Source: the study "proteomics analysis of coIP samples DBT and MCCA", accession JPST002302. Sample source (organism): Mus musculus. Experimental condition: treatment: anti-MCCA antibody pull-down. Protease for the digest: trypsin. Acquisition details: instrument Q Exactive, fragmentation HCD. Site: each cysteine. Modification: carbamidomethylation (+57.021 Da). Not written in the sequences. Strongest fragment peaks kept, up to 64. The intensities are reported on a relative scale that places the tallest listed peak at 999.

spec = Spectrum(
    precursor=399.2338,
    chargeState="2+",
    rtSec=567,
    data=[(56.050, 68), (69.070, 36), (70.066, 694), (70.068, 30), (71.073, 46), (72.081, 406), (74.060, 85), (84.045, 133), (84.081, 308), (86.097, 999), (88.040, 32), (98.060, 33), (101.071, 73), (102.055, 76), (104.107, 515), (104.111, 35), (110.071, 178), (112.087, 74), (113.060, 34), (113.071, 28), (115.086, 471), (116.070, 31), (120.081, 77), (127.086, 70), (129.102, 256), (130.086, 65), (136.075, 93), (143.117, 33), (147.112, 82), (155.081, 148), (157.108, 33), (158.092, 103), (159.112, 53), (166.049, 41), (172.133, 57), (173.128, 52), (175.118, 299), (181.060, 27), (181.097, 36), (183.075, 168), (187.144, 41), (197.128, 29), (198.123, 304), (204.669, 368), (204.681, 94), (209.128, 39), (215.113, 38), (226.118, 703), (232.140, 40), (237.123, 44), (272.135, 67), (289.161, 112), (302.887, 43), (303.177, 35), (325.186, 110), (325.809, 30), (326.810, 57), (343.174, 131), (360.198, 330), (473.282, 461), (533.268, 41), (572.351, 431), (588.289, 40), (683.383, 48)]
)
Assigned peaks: 175.118 -> y1 +R | 232.140 -> y2 +G | 289.161 -> y3 +G | 360.198 -> y4 +A | 473.282 -> y5 +L | 572.351 -> y6 +V | 98.060 -> b1 +[+26.0157]-A | 226.118 -> b2 +Q | 325.186 -> b3 +V | 157.108 -> y1-H2O | 158.092 -> y1-NH3 | 215.113 -> y2-NH3 | 272.135 -> y3-NH3 | 343.174 -> y4-NH3 | 683.383 -> y7-NH3 | 70.066 -> a1 | 198.123 -> a2 | 72.081 -> V immonium | 84.045 -> Q-NH3 immonium | 86.097 -> L/I immonium | 101.071 -> Q immonium | 112.087 -> R-NH3 immonium
Peptide: [+26.0157]-AQVLAGGR
Probability correct: 0.90
Also possible: -
Modified residues: an acetaldehyde adduct on the N-terminus
Theoretical neutral mass: 796.4555 Da
Mass error: -3.1 ppm
Matched intensity: 58%
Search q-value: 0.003
From protein: Succinate--CoA ligase [ADP-forming] subunit beta, mitochondrial (Sucla2, Q9Z2I9)
Protein positions: 99-106
Organism: Mus musculus
Neutral mass: 796.453 Da